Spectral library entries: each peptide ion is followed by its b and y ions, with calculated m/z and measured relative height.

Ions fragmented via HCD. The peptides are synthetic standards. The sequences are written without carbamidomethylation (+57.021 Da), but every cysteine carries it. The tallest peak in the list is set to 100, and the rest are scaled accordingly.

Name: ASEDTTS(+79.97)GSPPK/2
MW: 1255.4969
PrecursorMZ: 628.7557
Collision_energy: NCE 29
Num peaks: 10
159.076 31 b2
244.166 14 y2
341.218 100 y3
403.146 10 b4
485.272 9 y5
652.270 14 y6
753.318 15 y7
854.366 20 y8
969.392 41 y9
1098.435 9 y10

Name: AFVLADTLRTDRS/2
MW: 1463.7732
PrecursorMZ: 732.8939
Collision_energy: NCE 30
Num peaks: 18
106.050 2 y1
219.113 39 b2
262.151 46 y2
318.181 36 b3
377.178 3 y3
424.733 100 y7++
431.265 7 b4
478.226 5 y4
482.246 7 y8++
574.307 8 y10++
623.841 12 y11++
680.373 32 b12++
697.375 6 y12++
848.458 8 y7
963.485 3 y8
987.562 3 b9
1034.522 5 y9
1203.637 30 b11

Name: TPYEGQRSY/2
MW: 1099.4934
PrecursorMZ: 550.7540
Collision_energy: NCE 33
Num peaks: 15
182.081 2 y1
199.108 12 b2
269.113 1 y2
362.171 7 b3
416.701 3 b7++
425.214 3 y3
451.704 10 y7++
460.217 3 b8++
491.214 9 b4
500.230 100 y8++
553.273 4 y4
610.294 46 y5
739.337 50 y6
902.400 67 y7
999.453 10 y8

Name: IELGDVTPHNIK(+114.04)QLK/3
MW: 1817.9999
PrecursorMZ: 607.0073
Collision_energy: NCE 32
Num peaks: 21
147.113 13 y1
243.134 91 b2
260.197 10 y2
356.218 4 b3
388.255 8 y3
497.793 23 y7++
546.320 67 y8++
596.844 19 y9++
630.393 16 y4
646.378 17 y10++
703.891 14 y11++
732.402 54 y12++
743.477 7 y5
788.944 65 y13++
853.465 21 y14++
857.520 23 y6
994.579 15 y7
1076.537 5 b10
1091.632 100 y8
1192.680 16 y9
1291.748 3 y10

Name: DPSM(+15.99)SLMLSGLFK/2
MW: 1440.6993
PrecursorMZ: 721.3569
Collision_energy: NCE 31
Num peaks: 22
147.113 30 y1
213.087 48 b2
294.181 55 y2
300.119 76 b3
407.265 11 y3
447.154 12 b4
464.287 43 y4
534.186 10 b5
551.319 67 y5
571.801 2 y10++
615.317 2 y11++
647.271 14 b6
663.843 46 y12++
664.403 62 y6
778.311 14 b7
795.443 72 y7
891.395 8 b8
908.527 44 y8
995.559 100 y9
1035.448 6 b10
1142.595 39 y10
1229.627 46 y11

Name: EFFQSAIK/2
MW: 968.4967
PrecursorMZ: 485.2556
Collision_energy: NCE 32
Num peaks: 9
147.113 50 y1
260.197 25 y2
277.118 7 b2
331.234 16 y3
347.200 17 y6++
418.266 83 y4
546.325 56 y5
693.393 100 y6
840.461 6 y7